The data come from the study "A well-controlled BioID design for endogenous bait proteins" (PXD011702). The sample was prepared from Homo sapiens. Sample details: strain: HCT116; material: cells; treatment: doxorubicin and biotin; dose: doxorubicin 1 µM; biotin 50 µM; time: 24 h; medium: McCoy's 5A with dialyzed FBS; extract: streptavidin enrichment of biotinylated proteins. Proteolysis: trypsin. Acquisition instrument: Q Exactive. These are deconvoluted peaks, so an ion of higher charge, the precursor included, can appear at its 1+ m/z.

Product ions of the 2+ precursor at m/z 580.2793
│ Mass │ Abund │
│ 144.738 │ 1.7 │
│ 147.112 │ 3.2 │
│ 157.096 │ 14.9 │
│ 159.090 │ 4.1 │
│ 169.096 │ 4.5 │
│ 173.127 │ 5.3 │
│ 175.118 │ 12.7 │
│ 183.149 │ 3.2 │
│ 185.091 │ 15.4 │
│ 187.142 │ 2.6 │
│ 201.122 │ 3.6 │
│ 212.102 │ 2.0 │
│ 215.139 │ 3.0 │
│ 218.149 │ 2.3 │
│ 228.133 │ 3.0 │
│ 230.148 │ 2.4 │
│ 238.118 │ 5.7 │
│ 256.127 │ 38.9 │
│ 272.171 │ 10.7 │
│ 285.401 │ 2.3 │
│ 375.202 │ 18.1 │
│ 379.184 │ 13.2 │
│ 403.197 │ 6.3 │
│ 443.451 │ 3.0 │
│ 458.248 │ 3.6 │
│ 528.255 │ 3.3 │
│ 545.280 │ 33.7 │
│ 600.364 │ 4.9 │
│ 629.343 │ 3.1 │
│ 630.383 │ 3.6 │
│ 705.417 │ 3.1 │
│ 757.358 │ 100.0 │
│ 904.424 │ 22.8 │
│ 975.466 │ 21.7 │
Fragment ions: 175.118 y1 +R; 458.248 y3 +PW; 545.280 y4 +S; 757.358 y6 +PD; 379.184 y6++; 904.424 y7 +F; 975.466 y8 +A; 185.091 b2 +SP; 256.127 b3 +A; 403.197 b4 +F; 528.255 y4-NH3; 238.118 b3-H2O; 157.096 a2; 228.133 a3; 375.202 a4; 169.096 int. PA; 159.090 immonium W
Proposed peptides: {"SPAFPDSPWR": "99%"}
PTMs: none
Calculated monoisotopic mass: 1158.5458 Da
Precursor error: -1.5 ppm
Bonds covered: 6 of 9
Source protein: Inner centromere protein (INCENP, Q9NQS7)
Protein positions: 269-278
Measured neutral mass: 1158.544 Da
Stretches of unproven order: S1-P2, P5-D6, P8-W9